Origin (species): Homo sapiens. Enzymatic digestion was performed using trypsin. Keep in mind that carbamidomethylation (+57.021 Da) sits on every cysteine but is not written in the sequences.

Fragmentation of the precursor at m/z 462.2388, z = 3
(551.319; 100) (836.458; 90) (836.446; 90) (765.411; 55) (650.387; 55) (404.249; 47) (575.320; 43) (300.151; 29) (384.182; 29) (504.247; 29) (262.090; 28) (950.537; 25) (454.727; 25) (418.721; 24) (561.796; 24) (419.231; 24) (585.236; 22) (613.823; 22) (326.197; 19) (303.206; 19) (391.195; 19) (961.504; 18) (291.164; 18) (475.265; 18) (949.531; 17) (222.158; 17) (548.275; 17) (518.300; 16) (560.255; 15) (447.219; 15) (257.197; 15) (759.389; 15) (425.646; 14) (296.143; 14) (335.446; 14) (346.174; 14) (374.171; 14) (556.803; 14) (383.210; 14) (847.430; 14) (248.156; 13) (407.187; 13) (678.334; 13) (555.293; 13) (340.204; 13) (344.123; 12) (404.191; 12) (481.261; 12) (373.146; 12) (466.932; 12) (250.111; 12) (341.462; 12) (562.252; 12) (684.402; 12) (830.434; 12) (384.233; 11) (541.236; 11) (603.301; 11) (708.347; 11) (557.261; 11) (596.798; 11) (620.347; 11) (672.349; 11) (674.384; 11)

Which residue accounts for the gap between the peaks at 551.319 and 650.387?
The gap is 99.068, which matches valine (V), residue mass 99.068.

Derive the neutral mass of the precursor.
Mass (neutral) 1383.695 Da, computed as (m/z − 1.00728) × 3.

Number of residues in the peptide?
A total of 12 residues.

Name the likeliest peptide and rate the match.
1. GTNYLADVFEKK - high, 99%

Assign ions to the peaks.
404.25 -> y(3) +EKK | 551.32 -> y(4) +F | 650.39 -> y(5) +V | 765.41 -> y(6) +D | 383.21 -> y(6) 2+ | 836.45 -> y(7) +A | 418.72 -> y(7) 2+ | 949.53 -> y(8) +L | 475.27 -> y(8) 2+ | 556.80 -> y(9) 2+ +Y | 613.82 -> y(10) 2+ +N | 257.20 -> y(2)-H2O | 391.20 -> internal NYL